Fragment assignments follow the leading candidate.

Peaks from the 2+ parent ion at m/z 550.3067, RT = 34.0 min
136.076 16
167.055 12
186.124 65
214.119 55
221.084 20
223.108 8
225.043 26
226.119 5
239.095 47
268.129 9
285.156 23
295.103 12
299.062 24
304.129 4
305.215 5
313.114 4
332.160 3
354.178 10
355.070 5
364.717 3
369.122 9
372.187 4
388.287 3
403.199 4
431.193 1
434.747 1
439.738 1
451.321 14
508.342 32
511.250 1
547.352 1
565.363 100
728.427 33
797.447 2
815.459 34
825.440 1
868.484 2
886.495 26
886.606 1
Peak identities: y1 +K[+304.2071] (451.321), y2 +G (508.342), y3 +G (565.363), y4 +Y (728.427), y4^2+ (364.717), y5 +S (815.459), y6 +A (886.495), b2 +NV (214.119), b3 +A (285.156), b4 +S (372.187), y3-H2O (547.352), y5-H2O (797.447), y6-H2O (868.484), y6-H2O^2+ (434.747), b3-NH3 (268.129), b4-H2O (354.178), a2 (186.124), imm(Y) (136.076), tag ion (305.215)
Matches:
- NVASYGGK[+304.2071] (0.99)
Mods: a TMTpro tag on K8
Mass error: -0.5 ppm
Explained intensity: 69%
From protein: Outer membrane protein beta-barrel domain-containing protein (Bd3340, Q6MI35)
Species: Bdellovibrio bacteriovorus
Observed mass: 1098.599 Da
Residues the ladder does not order: N1-V2

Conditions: The peptides come from proteins digested with trypsin. Spectra from Orbitrap Fusion Lumos.